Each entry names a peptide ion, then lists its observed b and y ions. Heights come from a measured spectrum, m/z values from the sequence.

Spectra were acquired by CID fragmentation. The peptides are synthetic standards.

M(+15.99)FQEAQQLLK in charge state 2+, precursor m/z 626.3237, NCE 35
260.197=409 "y2";295.111=590 "b2";315.203=45 "y5²⁺";373.281=545 "y3";415.243=91 "y7²⁺";423.170=636 "b3"
479.272=726 "y8²⁺";501.340=409 "y4";552.212=454 "b4";552.806=272 "y9²⁺";700.435=590 "y6";751.308=136 "b6"
829.478=863 "y7";879.367=363 "b7";957.536=999 "y8";992.451=681 "b8";1104.605=136 "y9";1105.535=999 "b9"

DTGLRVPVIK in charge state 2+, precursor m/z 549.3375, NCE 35
260.197=70 "y2";370.208=30 "b7²⁺";419.743=30 "b8²⁺";441.300=40 "y8²⁺";456.318=70 "y4";476.285=20 "b9²⁺"
491.824=999 "y9²⁺";543.289=30 "b5";642.357=70 "b6";711.488=20 "y6";838.478=370 "b8";881.593=20 "y8"
951.562=360 "b9"

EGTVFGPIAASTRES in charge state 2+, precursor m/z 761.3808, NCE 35
288.119=26 "b3";387.187=51 "b4";391.194=90 "y3";417.719=51 "y8²⁺";466.246=26 "y9²⁺";492.241=141 "y4"
494.757=26 "y10²⁺";534.256=51 "b5";568.291=102 "y11²⁺";579.273=243 "y5";591.277=38 "b6";617.825=77 "y12²⁺"
644.338=90 "b13²⁺";650.310=474 "y6";668.349=51 "y13²⁺";688.330=38 "b7";696.859=90 "y14²⁺";708.859=487 "b14²⁺"
721.348=435 "y7";801.414=51 "b8";834.432=13 "y8";872.451=64 "b9";931.484=461 "y9";943.488=51 "b10"
988.506=999 "y10";1030.520=64 "b11";1131.568=26 "b12";1135.574=577 "y11";1234.643=38 "y12";1287.669=26 "b13"

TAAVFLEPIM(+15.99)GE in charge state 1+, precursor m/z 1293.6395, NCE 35
465.201=20 "y4";562.254=999 "y5";603.350=20 "b6";691.297=140 "y6";732.393=120 "b7";804.381=110 "y7"
829.445=30 "b8";942.529=110 "b9";951.449=180 "y8";1050.518=70 "y9";1089.565=220 "b10";1121.555=60 "y10"
1146.586=120 "b11"

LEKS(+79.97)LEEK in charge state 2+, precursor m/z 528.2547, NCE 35
243.134=290 "b2";259.645=20 "y4²⁺";276.155=420 "y2";326.159=20 "b5²⁺";343.144=40 "y5²⁺";371.229=140 "b3"
390.681=30 "b6²⁺";405.198=260 "y3";407.191=330 "y6²⁺";455.202=80 "b7²⁺";471.713=100 "y7²⁺";518.282=999 "y4"
538.227=20 "b4";651.311=70 "b5";685.280=300 "y5";780.354=270 "b6";813.375=490 "y6";909.396=120 "b7"
942.418=40 "y7"

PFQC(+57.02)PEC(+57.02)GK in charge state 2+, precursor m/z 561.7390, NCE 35
204.134=50 "y2";245.128=390 "b2";247.107=10 "y4²⁺";295.634=50 "y5²⁺";364.165=230 "y3";373.187=420 "b3"
375.649=20 "y6²⁺";439.678=160 "y7²⁺";493.208=60 "y4";513.213=300 "y8²⁺";533.218=679 "b4";590.260=929 "y5"
630.270=30 "b5";750.291=999 "y6";759.313=190 "b6";878.349=899 "y7";919.344=90 "b7";976.365=90 "b8"
1025.418=270 "y8"